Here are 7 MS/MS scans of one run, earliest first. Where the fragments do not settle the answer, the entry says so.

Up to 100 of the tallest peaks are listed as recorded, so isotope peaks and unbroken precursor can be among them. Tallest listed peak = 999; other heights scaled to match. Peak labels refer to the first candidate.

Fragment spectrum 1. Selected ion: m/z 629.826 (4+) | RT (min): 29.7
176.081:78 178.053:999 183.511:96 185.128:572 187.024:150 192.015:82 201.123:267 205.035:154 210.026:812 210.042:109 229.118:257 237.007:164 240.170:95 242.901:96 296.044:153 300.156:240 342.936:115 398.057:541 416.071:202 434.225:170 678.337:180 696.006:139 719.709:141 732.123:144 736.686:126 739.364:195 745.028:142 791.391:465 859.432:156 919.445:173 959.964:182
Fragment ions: 185.128 [b2], 300.156 [internal VEA], 434.225 [y4], 791.391 [y7], 859.432 [y15++], 919.445 [y8], 959.964 [y17++]
Rank 1: ALVEAISNHSADLFKQNKDASEK isolated at M+1 90%
Molecular formula: C108H175N31O38
Calculated monoisotopic mass: 2514.2714 Da
Organism: Salmo salar

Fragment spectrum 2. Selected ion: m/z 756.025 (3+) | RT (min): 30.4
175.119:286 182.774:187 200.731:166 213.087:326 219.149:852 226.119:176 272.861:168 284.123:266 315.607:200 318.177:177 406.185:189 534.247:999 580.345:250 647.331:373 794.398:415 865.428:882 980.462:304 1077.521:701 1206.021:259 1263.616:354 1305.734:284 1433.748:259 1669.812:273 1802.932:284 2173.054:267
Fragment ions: 175.119 [y1], 213.087 [internal PD], 219.149 [a2], 284.123 [internal PDA], 406.185 [y3], 534.247 [y4], 647.331 [y5], 794.398 [y6], 865.428 [y7], 980.462 [y8], 1077.521 [y9], 1263.616 [y11]
Rank 1: VFEEC[Carbamidomethyl]HKAVSPDAFIQAC[Carbamidomethyl]R isolated at M+2 99%
Molecular formula: C98H150N28O30S2
Calculated monoisotopic mass: 2263.0514 Da
Organism: Salmo salar

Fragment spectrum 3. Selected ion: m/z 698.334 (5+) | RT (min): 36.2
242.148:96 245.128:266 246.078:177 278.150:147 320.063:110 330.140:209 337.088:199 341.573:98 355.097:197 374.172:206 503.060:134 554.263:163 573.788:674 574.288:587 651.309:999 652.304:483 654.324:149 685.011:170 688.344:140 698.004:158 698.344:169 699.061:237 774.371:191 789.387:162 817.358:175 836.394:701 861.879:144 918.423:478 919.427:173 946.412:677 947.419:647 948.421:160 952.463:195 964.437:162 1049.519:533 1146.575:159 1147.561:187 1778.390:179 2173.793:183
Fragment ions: 278.150 [y2], 330.140 [b3], 554.263 [y4], 651.309 [y5], 836.394 [y7], 964.437 [y8]
Rank 1: NSQIGNTWGKEEREHNHFPFIQGQPFEMK isolated at M+2 30%; else NSQIGNTWGKEEREHN[Deamidated]HFPFIQGQPFEMK isolated at M+1 15%; else NSQIGN[Deamidated]TWGKEEREHNHFPFIQGQPFEMK isolated at M+1 10%

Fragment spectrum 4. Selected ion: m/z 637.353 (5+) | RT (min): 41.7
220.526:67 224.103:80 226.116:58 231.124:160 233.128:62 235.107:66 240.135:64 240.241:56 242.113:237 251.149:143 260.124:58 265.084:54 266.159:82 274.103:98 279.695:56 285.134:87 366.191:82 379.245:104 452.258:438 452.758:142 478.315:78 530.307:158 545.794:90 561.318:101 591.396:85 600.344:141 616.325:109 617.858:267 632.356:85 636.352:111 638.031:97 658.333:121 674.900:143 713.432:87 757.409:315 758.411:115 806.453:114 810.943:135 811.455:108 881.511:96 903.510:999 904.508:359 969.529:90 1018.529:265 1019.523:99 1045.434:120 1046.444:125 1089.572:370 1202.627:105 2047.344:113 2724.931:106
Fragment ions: 242.113 [internal GTT-H2O], 251.149 [internal HI], 260.124 [internal GTT], 266.159 [b2], 274.103 [internal ESG], 285.134 [internal HF], 379.245 [b3], 452.258 [y7++], 452.758 [y7++ 13C], 478.315 [b4], 530.307 [y4], 561.318 [b10++], 591.396 [b5], 617.858 [b11++], 658.333 [internal PYLHF], 806.453 [y6], 810.943 [b15++], 903.510 [y7], 904.508 [y7 13C], 1018.529 [y8], 1019.523 [y8 13C], 1089.572 [y9]
Rank 1: KHIVLESGKEILTGDVGTTIADPYLHFVK isolated at M+2 90%
Molecular formula: C146H234N36O43
Calculated monoisotopic mass: 3179.7231 Da
Organism: Salmo salar

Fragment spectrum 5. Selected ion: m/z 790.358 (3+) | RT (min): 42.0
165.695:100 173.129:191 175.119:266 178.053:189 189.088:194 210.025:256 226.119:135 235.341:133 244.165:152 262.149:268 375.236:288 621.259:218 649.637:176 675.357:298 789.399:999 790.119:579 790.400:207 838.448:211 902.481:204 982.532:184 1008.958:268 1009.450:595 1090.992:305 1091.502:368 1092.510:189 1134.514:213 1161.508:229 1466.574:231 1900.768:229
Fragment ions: 175.119 [y1], 189.088 [b2], 262.149 [y2], 375.236 [y3], 675.357 [y5], 902.481 [y7], 1008.958 [y16++], 1466.574 [b12]
Rank 1: TSYSNYRSDYDNLNNWLSR isolated at M+1 80%

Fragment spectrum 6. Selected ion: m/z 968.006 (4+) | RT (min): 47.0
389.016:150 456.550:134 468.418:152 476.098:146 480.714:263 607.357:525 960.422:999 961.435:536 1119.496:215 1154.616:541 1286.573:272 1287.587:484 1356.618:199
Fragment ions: 480.714 [y8++], 960.422 [y8], 1154.616 [b11], 1286.573 [y12], 1287.587 [y12 13C]
Rank 1: AKLQIVEEGGEPEAIINALGPKPNIPAGTPDDETVER isolated at M+1 60%

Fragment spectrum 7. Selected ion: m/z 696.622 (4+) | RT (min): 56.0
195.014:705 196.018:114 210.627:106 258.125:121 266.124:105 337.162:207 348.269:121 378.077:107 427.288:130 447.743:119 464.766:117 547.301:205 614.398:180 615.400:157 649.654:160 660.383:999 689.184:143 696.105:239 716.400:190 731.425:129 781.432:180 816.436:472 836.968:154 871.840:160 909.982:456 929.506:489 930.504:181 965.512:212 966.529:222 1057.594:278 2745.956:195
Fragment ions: 258.125 [internal AW], 266.124 [b3], 337.162 [b4], 447.743 [b9++], 547.301 [b6], 614.398 [y5], 615.400 [y5 13C], 660.383 [b7], 716.400 [y13++], 816.436 [y15++], 929.506 [y8], 930.504 [y8 13C], 965.512 [b10], 1057.594 [y9]
Rank 1: GHAAPILYAAWAEAGFVKEADLVNLR isolated at M+1 90%
Molecular formula: C129H196N34O35
Calculated monoisotopic mass: 2781.4602 Da

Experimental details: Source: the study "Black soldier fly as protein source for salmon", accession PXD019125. This sample is of Salmo salar origin. Digest: trypsin. Spectra were recorded on Q Exactive using HCD fragmentation.